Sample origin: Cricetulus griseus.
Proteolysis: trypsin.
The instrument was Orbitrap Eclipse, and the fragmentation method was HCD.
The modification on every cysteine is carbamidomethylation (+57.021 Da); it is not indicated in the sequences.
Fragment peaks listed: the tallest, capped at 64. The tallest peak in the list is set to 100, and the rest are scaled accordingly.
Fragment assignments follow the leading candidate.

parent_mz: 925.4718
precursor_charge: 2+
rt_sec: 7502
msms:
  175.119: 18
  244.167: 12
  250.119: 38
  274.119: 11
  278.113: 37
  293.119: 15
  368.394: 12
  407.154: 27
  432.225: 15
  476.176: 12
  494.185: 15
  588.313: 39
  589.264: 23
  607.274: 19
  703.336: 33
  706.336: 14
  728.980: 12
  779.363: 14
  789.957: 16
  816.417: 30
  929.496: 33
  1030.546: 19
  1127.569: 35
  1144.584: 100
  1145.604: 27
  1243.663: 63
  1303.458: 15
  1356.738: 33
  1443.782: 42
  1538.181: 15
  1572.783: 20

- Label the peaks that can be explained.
  175.12 is y1+, 250.12 is a2+, 278.11 is b2+, 407.15 is b3+, 432.23 is y3+, 476.18 is b4-H2O+, 494.19 is b4+, 588.31 is y5+, 589.26 is b5-H2O+, 607.27 is b5+, 703.34 is y6+, 706.34 is b6+, 816.42 is y7+, 929.50 is y8+, 1030.55 is y9+, 1127.57 is y10-NH3+, 1144.58 is y10+, 1243.66 is y11+, 1356.74 is y12+, 1443.78 is y13+

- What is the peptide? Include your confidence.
  1. NYESLVNTLLDGVEQR (0.90)

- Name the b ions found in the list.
  b2, b3, b4, b5 and b6.

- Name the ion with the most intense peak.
  It is y10+ at m/z 1144.584: the last 10 residues (NTLLDGVEQR), charge 1+.